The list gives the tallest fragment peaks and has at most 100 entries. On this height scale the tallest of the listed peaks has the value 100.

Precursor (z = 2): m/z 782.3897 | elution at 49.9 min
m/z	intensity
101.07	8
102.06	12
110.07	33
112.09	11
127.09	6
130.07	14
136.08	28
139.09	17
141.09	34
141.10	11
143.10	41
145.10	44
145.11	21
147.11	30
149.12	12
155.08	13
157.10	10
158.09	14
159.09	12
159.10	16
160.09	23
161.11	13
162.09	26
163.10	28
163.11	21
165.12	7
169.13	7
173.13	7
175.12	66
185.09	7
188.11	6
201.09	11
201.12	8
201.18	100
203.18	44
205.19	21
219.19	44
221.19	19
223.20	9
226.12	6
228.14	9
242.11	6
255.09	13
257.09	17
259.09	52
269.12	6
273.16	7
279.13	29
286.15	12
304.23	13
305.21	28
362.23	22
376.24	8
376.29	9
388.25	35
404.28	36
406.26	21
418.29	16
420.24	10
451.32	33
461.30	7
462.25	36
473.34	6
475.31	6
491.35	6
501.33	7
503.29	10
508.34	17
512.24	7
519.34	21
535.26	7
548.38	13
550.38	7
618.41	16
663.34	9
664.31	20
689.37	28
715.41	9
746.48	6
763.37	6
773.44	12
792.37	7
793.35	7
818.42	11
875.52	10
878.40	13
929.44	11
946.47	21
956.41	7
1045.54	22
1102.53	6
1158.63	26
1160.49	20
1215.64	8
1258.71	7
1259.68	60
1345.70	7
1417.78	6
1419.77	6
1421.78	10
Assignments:
175.12 → y(1)
462.25 → y(4)
664.31 → y(6)
793.35 → y(7)
956.41 → y(8)
1160.49 → y(10)
404.28 → b(1)
461.30 → b(2)
1102.53 → b(7)
158.09 → y(1)-NH3
376.29 → a(1)
102.06 → immonium E
112.09 → immonium R-NH3
136.08 → immonium Y
Match: [iTRAQ8plex]-VGFYESDVMGR - 0.90
Elemental formula: C62[13C]7H106N17[15N]O21S | Theoretical neutral mass: 1562.7706 Da | Precursor error: -3.7 ppm | Intensity explained: 16% | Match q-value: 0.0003 | From protein: Alpha-2-macroglobulin (A2M, P01023) | Organism: Homo sapiens | Neutral mass: 1562.765 Da | Order not shown by the fragments: S6-D7, V8-G10

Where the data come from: The sample originates from Homo sapiens. Experimental condition: material: uterosacral ligament connective tissue. Proteins were cut into peptides with trypsin. The peptides were measured on Q Exactive.